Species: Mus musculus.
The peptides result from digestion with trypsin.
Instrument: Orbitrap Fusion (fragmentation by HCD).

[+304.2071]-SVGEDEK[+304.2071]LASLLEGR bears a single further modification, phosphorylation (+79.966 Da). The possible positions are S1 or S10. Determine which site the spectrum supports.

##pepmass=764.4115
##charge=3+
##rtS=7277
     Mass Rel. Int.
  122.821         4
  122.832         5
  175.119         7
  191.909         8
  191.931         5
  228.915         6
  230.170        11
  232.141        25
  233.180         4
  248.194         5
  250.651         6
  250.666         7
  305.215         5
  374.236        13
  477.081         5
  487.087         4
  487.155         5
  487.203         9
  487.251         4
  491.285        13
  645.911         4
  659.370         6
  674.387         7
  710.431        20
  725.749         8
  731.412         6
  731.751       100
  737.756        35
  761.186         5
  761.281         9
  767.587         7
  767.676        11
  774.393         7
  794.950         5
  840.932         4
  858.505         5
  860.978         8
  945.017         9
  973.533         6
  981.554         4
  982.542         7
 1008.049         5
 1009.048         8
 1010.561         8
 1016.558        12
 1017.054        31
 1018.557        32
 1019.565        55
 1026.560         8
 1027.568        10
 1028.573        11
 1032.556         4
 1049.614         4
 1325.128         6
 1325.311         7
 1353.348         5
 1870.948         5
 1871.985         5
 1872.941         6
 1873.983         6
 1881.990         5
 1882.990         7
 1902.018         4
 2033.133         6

The modification resides on S1; written in full, [+304.2071]-S[+79.9663]VGEDEK[+304.2071]LASLLEGR. The observation of y6 at 674.387, y10^2 at 710.431 and y13^2 at 860.978 is consistent with S1 and inconsistent with S10.

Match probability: 0.99
Fragment matches: y1 (175.12); y2 (232.14); intact tag (305.22); y9^2 (645.91); b4-H3PO4 (659.37); y6 (674.39); y10^2 (710.43); parent-H3PO4^3 (731.75); b5-H3PO4 (774.39); y8 (858.51); y13^2 (860.98); b13-H3PO4^2 (981.55)